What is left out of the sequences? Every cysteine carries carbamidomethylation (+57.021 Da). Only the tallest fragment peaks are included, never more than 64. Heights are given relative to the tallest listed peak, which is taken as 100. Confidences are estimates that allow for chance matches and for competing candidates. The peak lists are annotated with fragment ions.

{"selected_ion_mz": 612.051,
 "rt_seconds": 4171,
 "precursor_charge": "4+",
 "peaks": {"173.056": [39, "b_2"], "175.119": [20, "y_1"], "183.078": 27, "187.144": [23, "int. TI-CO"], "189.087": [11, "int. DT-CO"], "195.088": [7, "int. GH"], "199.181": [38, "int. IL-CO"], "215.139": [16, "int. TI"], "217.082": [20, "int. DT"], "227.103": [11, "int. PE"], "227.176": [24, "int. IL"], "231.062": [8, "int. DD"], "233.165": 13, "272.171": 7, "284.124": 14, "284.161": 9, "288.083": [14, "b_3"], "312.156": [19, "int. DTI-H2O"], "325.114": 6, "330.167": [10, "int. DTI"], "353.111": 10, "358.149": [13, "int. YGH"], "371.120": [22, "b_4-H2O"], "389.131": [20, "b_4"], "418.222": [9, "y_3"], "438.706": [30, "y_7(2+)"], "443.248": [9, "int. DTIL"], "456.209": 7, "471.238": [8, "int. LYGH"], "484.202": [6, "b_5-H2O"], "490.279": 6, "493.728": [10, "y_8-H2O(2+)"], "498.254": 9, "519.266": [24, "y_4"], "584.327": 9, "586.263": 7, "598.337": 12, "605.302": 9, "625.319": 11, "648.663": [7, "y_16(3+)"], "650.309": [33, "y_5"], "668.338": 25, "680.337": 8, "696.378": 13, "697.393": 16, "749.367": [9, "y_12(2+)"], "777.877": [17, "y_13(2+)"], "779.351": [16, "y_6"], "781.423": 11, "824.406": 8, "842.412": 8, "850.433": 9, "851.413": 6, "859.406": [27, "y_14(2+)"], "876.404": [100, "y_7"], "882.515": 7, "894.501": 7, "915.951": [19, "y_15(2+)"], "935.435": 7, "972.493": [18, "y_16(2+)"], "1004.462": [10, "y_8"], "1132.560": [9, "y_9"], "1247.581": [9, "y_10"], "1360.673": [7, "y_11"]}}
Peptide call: GDDTILLYGHLDKQPEMTGWR
P(correct): 0.99
Elemental formula: C108H165N29O34S
Calculated monoisotopic mass: 2444.1794 Da
Share of listed intensity explained: 71%
Cleavages seen: 18 of 20
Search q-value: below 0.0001
Observed mass: 2444.175 Da
Stretches of unproven order: G1-D2, G19-W20

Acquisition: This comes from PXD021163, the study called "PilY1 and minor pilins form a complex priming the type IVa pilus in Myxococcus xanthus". Sample: Myxococcus xanthus DK 1622. Conditions of this sample: strain: DK1622 derivative. For digestion, trypsin was used. Instrument of acquisition: Q Exactive.